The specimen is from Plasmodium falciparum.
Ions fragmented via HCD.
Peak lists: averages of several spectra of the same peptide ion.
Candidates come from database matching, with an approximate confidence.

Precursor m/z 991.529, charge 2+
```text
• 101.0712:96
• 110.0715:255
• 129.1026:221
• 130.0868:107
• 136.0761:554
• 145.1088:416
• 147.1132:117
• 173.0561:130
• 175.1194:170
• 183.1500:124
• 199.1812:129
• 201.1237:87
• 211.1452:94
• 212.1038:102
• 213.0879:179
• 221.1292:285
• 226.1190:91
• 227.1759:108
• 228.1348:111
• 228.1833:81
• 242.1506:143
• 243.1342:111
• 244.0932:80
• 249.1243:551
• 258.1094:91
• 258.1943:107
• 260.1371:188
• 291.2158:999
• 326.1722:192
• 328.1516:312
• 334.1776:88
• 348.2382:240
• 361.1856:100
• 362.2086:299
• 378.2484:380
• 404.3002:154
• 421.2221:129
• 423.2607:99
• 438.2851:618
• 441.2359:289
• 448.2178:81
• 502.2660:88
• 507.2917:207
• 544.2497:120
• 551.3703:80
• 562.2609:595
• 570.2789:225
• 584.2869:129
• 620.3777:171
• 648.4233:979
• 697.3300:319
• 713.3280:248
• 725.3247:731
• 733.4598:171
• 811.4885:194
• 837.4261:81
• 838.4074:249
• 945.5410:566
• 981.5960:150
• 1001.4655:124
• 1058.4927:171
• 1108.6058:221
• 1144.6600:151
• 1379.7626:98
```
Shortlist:
- [iTRAQ4plex]-DTSNYIYGLYPIFK[iTRAQ4plex] 0.99
Chemical formula: C90[13C]6H140N18[15N]2O25
Theoretical neutral mass: 1981.0441 Da
Explained intensity: 48%
Order not shown by the fragments: none
Peak assignments: Imm-Y = 136.08, intact tag = 145.11, PI-CO internal = 183.15, PI internal = 211.15, b(1) = 260.14, y(1) = 291.22, IYG internal = 334.18, b(2) = 361.19, y(2) = 438.29, b(3) = 448.22, b(4)-H2O = 544.25, y(3) = 551.37, b(4) = 562.26, y(4) = 648.42, a(5) = 697.33, b(5) = 725.32, y(5) = 811.49, b(6) = 838.41, y(7) = 981.60, b(7) = 1001.47, b(8) = 1058.49, y(8) = 1144.66